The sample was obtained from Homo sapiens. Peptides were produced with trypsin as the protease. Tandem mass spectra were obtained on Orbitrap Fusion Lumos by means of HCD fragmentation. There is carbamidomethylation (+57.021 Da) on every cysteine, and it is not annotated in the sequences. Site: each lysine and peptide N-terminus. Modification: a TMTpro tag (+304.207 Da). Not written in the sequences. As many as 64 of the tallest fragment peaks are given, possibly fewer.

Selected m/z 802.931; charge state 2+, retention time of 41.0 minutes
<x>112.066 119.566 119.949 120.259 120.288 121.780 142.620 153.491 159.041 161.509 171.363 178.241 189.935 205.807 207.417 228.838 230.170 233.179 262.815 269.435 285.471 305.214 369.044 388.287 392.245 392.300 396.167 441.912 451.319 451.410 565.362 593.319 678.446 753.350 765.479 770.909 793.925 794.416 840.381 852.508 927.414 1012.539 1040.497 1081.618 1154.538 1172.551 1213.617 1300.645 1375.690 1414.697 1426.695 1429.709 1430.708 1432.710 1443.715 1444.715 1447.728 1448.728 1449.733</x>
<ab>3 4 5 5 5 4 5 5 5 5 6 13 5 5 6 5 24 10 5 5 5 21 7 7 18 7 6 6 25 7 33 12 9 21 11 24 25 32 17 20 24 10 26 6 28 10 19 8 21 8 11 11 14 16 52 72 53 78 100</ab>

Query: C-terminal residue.
Lysine (K)

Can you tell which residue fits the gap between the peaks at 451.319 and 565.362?
Gap of 114.043 observed, consistent with residue mass 114.043 for asparagine (N).

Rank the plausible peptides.
* SSNCSSLNK	0.99

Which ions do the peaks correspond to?
y1 +K at 451.319 | y2 +N at 565.362 | y3 +L at 678.446 | y4 +S at 765.479 | y5 +S at 852.508 | y6 +C at 1012.539 | y8 +SN at 1213.617 | b1 +S at 392.245 | b3 +SN at 593.319 | b4 +C at 753.350 | b5 +S at 840.381 | b6 +S at 927.414 | b7 +L at 1040.497 | b8 +N at 1154.538 | prec-18^2 at 793.925 | prec-17^2 at 794.416 | tag ion at 305.214

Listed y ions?
y1, y2, y3, y4, y5, y6 and y8.